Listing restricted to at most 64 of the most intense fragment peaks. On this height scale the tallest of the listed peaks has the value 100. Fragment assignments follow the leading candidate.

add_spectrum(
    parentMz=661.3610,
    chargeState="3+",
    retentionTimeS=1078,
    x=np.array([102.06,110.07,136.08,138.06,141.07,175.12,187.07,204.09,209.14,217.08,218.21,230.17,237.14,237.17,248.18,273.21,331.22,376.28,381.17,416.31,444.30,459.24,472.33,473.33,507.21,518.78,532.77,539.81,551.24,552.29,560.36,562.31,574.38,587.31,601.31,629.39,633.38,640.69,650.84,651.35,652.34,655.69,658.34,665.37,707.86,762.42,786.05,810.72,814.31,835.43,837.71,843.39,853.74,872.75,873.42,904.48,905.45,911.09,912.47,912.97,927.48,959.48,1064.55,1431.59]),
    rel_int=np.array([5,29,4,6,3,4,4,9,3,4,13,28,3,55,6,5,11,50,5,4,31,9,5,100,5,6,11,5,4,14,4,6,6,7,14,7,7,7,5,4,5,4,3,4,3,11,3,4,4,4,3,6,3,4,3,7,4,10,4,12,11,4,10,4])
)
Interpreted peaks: y1 +K[TMT6plex] 376.28 | y3 +PS 560.36 | y6 +PSC[Carbamidomethyl] 904.48 | y11++ 762.42 | b2 +[TMT6plex]-ND 459.24 | b7++ 539.81 | precursor-NH3+++ 655.69 | immonium H 110.07 | intact tag 230.17
Ranked matches:
  [TMT6plex]-NDHLNVRPSC[Carbamidomethyl]PSK[TMT6plex] - leaning, 70%
  [TMT6plex]-NDHLNVRPSC[Carbamidomethyl]SPK[TMT6plex] - doubtful, 20%
The order of two neighbouring residues is in doubt.
Precursor neutral mass: 1981.061 Da

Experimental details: The sample was sourced from Rattus norvegicus. Conditions of this sample: material: adenohypophysis; multiplexed conditions: negative control and GnRH (gonadorelin) treated. Cleaved with trypsin. Note that the data were acquired on Q Exactive HF with HCD fragmentation.